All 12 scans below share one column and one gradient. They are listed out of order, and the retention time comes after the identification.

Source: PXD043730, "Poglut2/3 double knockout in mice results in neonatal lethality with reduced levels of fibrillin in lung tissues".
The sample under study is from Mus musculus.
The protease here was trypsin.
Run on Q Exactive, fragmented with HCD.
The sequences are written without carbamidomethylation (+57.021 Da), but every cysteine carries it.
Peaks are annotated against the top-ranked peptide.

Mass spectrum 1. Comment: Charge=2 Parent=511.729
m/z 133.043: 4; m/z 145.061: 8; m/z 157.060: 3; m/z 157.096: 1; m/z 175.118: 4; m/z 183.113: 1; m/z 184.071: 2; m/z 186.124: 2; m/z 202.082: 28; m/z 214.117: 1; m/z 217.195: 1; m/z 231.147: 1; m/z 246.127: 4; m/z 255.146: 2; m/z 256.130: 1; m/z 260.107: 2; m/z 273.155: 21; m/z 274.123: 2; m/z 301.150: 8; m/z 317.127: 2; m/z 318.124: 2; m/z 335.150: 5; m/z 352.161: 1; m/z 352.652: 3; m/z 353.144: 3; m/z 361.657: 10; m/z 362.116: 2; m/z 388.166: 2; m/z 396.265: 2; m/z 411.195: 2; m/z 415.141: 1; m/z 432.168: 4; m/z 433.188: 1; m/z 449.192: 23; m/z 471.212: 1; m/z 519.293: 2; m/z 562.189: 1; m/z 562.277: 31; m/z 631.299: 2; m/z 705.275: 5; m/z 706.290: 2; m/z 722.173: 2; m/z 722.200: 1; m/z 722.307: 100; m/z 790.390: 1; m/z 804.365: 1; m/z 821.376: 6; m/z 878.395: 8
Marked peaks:
- imm. C(cam), 133.043
- b2, 145.061
- int(GV), 157.096
- y1, 175.118
- b3-18, 184.071
- b3, 202.082
- int(GGV), 214.117
- int(CL-28), 246.127
- int(VC), 260.107
- a4, 273.155
- int(CL), 274.123
- b4, 301.150
- int(GVC), 317.127
- y2-17, 318.124
- y2, 335.150
- y5-17^2, 353.144
- y5^2, 361.657
- int(CLN), 388.166
- y6^2, 411.195
- y3-17, 432.168
- y3, 449.192
- y4, 562.277
- y5-17, 705.275
- y5, 722.307
- y6, 821.376
- y7, 878.395
Proposed sequence: SGGVCLNCR (almost certain)
Recorded at 26.1 min

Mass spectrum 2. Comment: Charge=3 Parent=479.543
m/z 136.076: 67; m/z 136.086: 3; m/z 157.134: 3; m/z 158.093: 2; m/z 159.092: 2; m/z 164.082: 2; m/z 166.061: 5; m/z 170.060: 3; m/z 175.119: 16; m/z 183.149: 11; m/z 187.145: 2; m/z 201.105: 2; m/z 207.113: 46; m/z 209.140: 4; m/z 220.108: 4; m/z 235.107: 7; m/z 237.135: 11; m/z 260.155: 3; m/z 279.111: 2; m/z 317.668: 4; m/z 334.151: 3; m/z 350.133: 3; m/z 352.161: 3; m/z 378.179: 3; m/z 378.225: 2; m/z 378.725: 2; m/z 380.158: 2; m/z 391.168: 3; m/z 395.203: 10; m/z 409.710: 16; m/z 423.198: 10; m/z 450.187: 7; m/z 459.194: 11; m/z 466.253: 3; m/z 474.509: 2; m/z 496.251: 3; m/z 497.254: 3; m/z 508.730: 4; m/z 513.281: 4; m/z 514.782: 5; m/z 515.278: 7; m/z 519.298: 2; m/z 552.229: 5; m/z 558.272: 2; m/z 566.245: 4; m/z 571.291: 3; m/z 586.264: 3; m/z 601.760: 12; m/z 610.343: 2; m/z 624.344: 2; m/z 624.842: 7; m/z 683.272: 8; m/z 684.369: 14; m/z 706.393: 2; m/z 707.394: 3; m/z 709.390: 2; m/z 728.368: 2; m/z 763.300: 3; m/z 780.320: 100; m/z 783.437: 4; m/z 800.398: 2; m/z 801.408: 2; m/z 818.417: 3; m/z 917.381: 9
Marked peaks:
- imm. Y, 136.076
- y1-17, 158.093
- y1, 175.119
- a2, 207.113
- int(VH-28), 209.140
- b2, 235.107
- int(VH), 237.135
- int(YAD), 350.133
- int(DVH), 352.161
- int(ADVH), 423.198
- y7-18^2, 450.187
- y7^2, 459.194
- y4, 552.229
- y9^2, 566.245
- y10^2, 601.760
- y5, 683.272
- y6-17, 763.300
- y6, 780.320
- y7, 917.381
Proposed sequence: AYADVHPMMMDR (almost certain)
Recorded at 45.4 min

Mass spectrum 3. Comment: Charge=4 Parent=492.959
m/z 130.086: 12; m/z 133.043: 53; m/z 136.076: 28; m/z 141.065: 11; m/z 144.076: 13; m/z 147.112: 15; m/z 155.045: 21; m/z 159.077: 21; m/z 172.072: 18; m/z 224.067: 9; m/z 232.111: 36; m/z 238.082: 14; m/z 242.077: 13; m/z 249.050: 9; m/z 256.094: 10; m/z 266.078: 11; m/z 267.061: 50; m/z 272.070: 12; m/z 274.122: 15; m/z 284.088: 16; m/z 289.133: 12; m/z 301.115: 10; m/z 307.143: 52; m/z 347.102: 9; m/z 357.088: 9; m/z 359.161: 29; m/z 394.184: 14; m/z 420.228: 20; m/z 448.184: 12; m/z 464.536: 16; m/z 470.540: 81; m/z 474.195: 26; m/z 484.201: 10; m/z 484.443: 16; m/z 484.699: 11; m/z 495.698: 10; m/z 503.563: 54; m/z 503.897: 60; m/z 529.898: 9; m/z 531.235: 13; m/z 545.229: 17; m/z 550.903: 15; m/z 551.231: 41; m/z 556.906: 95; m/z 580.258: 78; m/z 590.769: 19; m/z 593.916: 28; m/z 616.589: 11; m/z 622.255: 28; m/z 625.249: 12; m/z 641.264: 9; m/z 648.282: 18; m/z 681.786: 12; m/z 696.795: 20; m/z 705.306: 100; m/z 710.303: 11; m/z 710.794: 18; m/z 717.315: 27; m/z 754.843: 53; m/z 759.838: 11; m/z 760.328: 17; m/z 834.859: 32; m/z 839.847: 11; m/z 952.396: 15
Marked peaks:
- y1-17, 130.086
- imm. C(cam), 133.043
- imm. Y, 136.076
- a2, 144.076
- y1, 147.112
- b2-17, 155.045
- b2, 172.072
- int(CI), 274.122
- b3-17, 284.088
- y2-18, 289.133
- b3, 301.115
- y2, 307.143
- int(GEC), 347.102
- y5^2, 359.161
- y9^3, 394.184
- y3, 420.228
- y11^3, 470.540
- y7^2, 484.201
- y7^2 13C, 484.699
- y12^3, 503.563
- y12^3 13C, 503.897
- b10^2, 545.229
- y13^3, 556.906
- y4, 580.258
- y9^2, 590.769
- y10^2, 648.282
- y11-17^2, 696.795
- y11^2, 705.306
- y5, 717.315
- y12^2, 754.843
- y13^2, 834.859
Proposed sequence: NGECVNDRGSYHCICK (almost certain)
Recorded at 28.0 min

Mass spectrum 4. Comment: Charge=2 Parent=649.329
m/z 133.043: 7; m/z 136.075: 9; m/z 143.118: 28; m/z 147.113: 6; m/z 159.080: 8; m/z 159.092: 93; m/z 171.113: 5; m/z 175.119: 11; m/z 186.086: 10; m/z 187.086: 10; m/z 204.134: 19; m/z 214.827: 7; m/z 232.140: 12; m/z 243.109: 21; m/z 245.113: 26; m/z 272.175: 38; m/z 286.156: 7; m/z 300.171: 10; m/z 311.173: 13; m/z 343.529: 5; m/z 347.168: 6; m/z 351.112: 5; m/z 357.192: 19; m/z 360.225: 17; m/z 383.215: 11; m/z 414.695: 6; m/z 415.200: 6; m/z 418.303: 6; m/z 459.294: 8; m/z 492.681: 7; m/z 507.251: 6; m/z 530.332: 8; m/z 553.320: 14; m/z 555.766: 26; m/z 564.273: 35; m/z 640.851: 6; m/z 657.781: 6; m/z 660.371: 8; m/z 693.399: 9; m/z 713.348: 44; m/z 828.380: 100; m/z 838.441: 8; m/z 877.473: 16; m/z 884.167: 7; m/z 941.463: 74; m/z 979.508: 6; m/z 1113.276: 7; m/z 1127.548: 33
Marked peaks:
- imm. C(cam), 133.043
- a2, 143.118
- imm. W, 159.092
- b2, 171.113
- y1, 175.119
- int(WI-28), 272.175
- int(VW), 286.156
- int(WI), 300.171
- b3, 357.192
- y3, 383.215
- y7^2, 414.695
- int(WID), 415.200
- y5, 553.320
- y9-17^2, 555.766
- y9^2, 564.273
- y6, 713.348
- y7, 828.380
- y8, 941.463
- y9, 1127.548
Proposed sequence: AVWIDCGIHAR (almost certain)
Recorded at 46.4 min

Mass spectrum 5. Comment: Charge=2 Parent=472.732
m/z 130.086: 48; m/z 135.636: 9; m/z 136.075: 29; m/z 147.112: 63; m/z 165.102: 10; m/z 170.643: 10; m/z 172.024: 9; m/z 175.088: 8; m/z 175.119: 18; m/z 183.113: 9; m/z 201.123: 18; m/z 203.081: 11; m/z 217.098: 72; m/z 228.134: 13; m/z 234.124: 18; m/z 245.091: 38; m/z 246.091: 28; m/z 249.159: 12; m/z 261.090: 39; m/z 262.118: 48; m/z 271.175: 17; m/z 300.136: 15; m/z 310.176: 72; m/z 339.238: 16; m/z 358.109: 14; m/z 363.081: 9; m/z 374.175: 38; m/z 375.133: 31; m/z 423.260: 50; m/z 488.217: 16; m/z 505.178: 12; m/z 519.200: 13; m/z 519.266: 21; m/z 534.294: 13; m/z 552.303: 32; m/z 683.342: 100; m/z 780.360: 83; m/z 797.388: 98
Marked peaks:
- y1-17, 130.086
- imm. Y, 136.075
- y1, 147.112
- a2, 234.124
- b2-17, 245.091
- int(NM), 246.091
- int(ME), 261.090
- b2, 262.118
- y2, 310.176
- int(MEL), 374.175
- int(NME), 375.133
- y3, 423.260
- int(NMEL), 488.217
- b4-17, 505.178
- y4-18, 534.294
- y4, 552.303
- y5, 683.342
- y6-17, 780.360
- y6, 797.388
Proposed sequence: FNMELYK (almost certain)
Recorded at 52.4 min

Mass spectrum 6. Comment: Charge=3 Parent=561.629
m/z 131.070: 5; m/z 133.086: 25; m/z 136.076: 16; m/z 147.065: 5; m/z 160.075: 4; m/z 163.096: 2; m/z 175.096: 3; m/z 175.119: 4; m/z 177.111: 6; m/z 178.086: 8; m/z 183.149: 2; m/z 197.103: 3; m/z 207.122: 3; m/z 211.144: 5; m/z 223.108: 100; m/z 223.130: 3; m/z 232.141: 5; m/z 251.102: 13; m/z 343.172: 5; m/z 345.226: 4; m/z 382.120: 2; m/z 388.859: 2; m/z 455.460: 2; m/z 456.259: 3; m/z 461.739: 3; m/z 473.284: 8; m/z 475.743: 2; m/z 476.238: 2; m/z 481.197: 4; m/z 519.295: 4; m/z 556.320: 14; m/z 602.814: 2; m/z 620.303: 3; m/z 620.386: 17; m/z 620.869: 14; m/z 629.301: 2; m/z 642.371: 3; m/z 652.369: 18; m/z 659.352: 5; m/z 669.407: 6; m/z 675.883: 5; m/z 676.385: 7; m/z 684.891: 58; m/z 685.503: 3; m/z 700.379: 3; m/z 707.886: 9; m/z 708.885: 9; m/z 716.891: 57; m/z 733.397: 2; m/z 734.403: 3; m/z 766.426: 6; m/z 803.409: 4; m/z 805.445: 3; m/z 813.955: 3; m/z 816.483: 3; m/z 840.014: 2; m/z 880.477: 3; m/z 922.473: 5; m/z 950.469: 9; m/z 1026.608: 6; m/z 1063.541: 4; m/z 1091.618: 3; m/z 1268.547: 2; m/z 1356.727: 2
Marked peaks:
- imm. Y, 136.076
- y1, 175.119
- int(PL-28), 183.149
- int(PL), 211.144
- a2, 223.108
- y2, 232.141
- b2, 251.102
- int(EGR), 343.172
- y3, 345.226
- y4-17, 456.259
- y4, 473.284
- b8^2, 475.743
- y5-64, 556.320
- y11^2, 652.369
- y6-64, 669.407
- y12-64^2, 684.891
- y12-18^2, 707.886
- y12^2, 716.891
- y6, 733.397
- b7, 803.409
- y7, 880.477
- a8, 922.473
- b8, 950.469
- y9-64, 1026.608
- b9, 1063.541
Proposed sequence: SYEGRPLFIM[+15.9949]QLGR (almost certain)
Recorded at 58.4 min

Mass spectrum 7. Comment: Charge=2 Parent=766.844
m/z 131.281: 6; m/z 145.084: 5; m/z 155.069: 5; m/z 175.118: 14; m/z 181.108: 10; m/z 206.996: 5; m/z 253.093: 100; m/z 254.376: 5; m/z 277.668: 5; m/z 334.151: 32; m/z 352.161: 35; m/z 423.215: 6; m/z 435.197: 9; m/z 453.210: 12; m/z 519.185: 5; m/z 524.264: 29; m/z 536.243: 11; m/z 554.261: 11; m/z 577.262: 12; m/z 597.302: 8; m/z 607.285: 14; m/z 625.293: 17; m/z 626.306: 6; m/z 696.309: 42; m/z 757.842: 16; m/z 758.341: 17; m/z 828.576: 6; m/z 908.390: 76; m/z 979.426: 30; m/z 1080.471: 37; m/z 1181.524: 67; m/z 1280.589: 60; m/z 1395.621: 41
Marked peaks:
- y1, 175.118
- b2, 253.093
- b3-18, 334.151
- b3, 352.161
- b4-18, 435.197
- b4, 453.210
- y3, 524.264
- b5-18, 536.243
- b5, 554.261
- a6, 597.302
- b6-18, 607.285
- b6, 625.293
- y5, 696.309
- precursor-18^2, 757.842
- precursor-18^2 13C, 758.341
- y7, 908.390
- y8, 979.426
- y9, 1080.471
- y10, 1181.524
- y11, 1280.589
- y12, 1395.621
Proposed sequence: HDVTTAPDGDYWR (almost certain)
Recorded at 42.8 min

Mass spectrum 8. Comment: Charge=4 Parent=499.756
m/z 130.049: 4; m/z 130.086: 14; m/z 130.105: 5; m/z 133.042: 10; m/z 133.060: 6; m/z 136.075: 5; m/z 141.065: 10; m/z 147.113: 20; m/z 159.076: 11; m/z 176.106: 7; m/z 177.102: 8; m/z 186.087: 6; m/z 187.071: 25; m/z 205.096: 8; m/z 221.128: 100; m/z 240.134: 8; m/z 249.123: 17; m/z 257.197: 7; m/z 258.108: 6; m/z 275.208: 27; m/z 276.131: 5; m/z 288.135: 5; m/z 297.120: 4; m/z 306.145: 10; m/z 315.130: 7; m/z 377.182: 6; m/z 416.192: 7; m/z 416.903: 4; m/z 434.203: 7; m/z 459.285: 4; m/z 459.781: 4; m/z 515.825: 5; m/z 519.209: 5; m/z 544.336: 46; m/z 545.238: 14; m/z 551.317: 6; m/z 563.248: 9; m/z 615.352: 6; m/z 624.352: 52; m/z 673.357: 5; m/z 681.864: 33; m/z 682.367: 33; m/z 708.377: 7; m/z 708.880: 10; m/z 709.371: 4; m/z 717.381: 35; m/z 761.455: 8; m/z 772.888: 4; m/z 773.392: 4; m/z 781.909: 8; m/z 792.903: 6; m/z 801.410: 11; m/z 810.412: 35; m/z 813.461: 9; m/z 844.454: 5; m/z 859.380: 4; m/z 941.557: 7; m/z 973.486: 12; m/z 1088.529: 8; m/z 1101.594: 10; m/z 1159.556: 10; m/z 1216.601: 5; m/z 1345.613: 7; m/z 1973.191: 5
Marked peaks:
- y1-17, 130.086
- imm. C(cam), 133.042
- y1, 147.113
- int(GE-28), 159.076
- int(FG-28), 177.102
- int(GAG), 186.087
- int(GE), 187.071
- int(FG), 205.096
- a2, 221.128
- b2, 249.123
- y2-18, 257.197
- int(AGE), 258.108
- y2, 275.208
- b3-18, 288.135
- b3, 306.145
- int(GAGE), 315.130
- b4, 377.182
- b5-18, 416.192
- b5, 434.203
- y7^2, 459.285
- y8^2, 515.825
- y9^2, 544.336
- b6-18, 545.238
- y4, 551.317
- b6, 563.248
- int(PLFEK), 615.352
- y10^2, 624.352
- y11^2, 681.864
- y11^2 13C, 682.367
- y12-18^2, 708.377
- y12-18^2 13C, 708.880
- y12^2, 717.381
- y6, 761.455
- y13-17^2, 773.392
- y13^2, 781.909
- y14-18^2, 801.410
- y14^2, 810.412
Proposed sequence: TFGAGEADCGLRPLFEKK (almost certain)
Recorded at 56.4 min

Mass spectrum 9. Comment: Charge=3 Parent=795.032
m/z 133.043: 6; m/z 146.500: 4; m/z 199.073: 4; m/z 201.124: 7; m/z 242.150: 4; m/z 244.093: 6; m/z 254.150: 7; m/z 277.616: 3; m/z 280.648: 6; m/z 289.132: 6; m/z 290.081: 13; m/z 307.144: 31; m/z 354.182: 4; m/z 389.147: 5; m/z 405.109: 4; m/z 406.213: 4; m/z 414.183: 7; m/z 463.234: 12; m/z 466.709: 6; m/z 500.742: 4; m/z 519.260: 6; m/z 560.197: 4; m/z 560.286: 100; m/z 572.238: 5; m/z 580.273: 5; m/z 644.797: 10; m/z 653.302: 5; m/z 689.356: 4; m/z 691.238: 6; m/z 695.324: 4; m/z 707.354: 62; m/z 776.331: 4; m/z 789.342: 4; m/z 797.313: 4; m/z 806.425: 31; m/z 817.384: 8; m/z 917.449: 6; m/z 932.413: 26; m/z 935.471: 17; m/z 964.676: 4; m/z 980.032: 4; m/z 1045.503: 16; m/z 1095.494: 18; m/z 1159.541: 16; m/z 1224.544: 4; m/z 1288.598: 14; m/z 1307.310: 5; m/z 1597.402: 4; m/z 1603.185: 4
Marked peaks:
- imm. C(cam), 133.043
- int(NE), 244.093
- int(PGV), 254.150
- y5^2, 280.648
- y2-18, 289.132
- int(CE), 290.081
- y2, 307.144
- y6^2, 354.182
- int(CEV), 389.147
- int(CED), 405.109
- y3, 406.213
- int(PGVC), 414.183
- y4, 463.234
- b8^2, 466.709
- y5, 560.286
- b10^2, 580.273
- b11^2, 644.797
- y6, 707.354
- b13^2, 789.342
- y7, 806.425
- b7, 817.384
- y8-18, 917.449
- b8, 932.413
- y8, 935.471
- b9, 1045.503
- y9, 1095.494
- b10, 1159.541
- y10, 1224.544
- b11, 1288.598
Proposed sequence: IKGTQCEDINECEVFPGVCK (almost certain)
Recorded at 54.0 min

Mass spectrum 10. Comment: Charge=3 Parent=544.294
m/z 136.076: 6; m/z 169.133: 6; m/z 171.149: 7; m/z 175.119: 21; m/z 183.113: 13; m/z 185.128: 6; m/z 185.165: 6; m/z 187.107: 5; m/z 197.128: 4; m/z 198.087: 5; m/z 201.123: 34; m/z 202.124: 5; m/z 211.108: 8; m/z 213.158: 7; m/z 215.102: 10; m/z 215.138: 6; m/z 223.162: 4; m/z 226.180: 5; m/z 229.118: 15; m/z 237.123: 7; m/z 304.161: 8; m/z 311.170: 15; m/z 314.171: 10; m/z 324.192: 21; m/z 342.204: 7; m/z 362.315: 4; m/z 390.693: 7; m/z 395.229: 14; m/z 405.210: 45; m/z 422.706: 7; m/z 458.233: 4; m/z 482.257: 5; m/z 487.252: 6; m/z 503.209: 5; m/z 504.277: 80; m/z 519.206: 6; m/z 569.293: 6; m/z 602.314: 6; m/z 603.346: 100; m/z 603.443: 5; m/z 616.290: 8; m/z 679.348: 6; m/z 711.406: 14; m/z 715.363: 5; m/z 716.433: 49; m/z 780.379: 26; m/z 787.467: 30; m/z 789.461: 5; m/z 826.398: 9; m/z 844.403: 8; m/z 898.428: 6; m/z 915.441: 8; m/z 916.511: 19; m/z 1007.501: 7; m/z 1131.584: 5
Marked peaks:
- y1, 175.119
- int(LA), 185.128
- int(VL-28), 185.165
- a2, 201.123
- a2 13C, 202.124
- b2-18, 211.108
- int(VL), 213.158
- b2, 229.118
- y2, 304.161
- int(EAL), 314.171
- b3-18, 324.192
- b3, 342.204
- b4-18, 395.229
- y3, 405.210
- b5-18, 482.257
- y4-17, 487.252
- y4, 504.277
- b6-18, 569.293
- y5, 603.346
- b7, 715.363
- y6, 716.433
- y7, 787.467
- b8-18, 826.398
- b8, 844.403
- b9, 915.441
- y8, 916.511
Proposed sequence: EVLASSQEALVVTER (almost certain)
Recorded at 55.4 min

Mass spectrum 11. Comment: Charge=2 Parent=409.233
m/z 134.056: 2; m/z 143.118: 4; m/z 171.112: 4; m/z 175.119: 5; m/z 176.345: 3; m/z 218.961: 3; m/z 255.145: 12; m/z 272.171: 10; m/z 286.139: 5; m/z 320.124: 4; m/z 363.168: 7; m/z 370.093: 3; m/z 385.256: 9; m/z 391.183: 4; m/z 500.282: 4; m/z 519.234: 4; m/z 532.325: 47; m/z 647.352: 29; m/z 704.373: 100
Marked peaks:
- a2, 143.118
- b2, 171.112
- y1, 175.119
- y2-17, 255.145
- y2, 272.171
- b3, 286.139
- int(GDF), 320.124
- y3, 385.256
- y4, 532.325
- y5, 647.352
- y6, 704.373
Proposed sequence: IGDFLPR (almost certain)
Recorded at 50.2 min

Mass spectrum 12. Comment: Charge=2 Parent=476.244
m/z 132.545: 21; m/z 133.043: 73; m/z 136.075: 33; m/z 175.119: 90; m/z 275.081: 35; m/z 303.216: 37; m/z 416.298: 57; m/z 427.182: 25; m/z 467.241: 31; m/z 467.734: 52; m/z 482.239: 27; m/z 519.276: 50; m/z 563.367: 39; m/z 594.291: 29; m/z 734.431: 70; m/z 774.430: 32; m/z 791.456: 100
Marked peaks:
- a1, 133.043
- y1, 175.119
- b3, 275.081
- y2, 303.216
- y3, 416.298
- precursor-18^2, 467.241
- precursor-17^2, 467.734
- y4, 563.367
- y6, 734.431
- y7-17, 774.430
- y7, 791.456
Proposed sequence: CGGNFLKR (almost certain)
Recorded at 24.6 min